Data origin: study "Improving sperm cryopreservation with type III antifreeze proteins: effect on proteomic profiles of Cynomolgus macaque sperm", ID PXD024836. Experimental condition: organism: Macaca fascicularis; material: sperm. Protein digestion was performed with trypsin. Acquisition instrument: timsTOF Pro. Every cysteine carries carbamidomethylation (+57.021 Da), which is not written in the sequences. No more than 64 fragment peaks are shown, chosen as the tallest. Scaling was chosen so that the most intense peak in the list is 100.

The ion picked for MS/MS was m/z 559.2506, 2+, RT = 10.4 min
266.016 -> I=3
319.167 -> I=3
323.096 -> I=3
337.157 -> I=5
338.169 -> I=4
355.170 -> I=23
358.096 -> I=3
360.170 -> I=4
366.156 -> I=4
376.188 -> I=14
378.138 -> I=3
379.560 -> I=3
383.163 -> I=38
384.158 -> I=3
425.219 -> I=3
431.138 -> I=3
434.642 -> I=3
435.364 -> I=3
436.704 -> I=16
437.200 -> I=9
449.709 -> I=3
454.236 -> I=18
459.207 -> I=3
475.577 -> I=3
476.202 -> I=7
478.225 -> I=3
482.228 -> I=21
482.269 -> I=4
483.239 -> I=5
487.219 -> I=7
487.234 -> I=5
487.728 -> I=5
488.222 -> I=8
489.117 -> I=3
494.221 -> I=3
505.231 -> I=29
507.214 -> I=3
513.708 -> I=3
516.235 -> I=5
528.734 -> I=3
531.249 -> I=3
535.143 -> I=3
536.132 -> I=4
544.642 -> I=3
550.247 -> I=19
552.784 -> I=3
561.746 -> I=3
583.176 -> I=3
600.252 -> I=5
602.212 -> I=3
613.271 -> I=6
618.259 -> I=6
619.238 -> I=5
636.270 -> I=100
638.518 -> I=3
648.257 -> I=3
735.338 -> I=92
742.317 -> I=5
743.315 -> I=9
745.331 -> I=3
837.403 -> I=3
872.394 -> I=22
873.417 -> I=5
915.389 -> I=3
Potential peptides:
* SGTHVMEGSGR (prob. 0.99)
Molecular formula: C43H72N16O17S | Theoretical neutral mass: 1116.4982 Da | Precursor error: -10.3 ppm | Explained intensity: 72% | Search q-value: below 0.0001
Fragment matches: 319.167 (y3) | 376.188 (y4) | 505.231 (y5) | 636.270 (y6) | 735.338 (y7) | 872.394 (y8) | 436.704 (y8^2+) | 487.234 (y9^2+) | 383.163 (b4) | 482.228 (b5) | 613.271 (b6) | 742.317 (b7) | 487.219 (y5-18) | 618.259 (y6-18) | 619.238 (y6-17) | 478.225 (y9-18^2+) | 507.214 (y10-17^2+) | 355.170 (a4) | 454.236 (a5) | 550.247 (precursor-18^2+)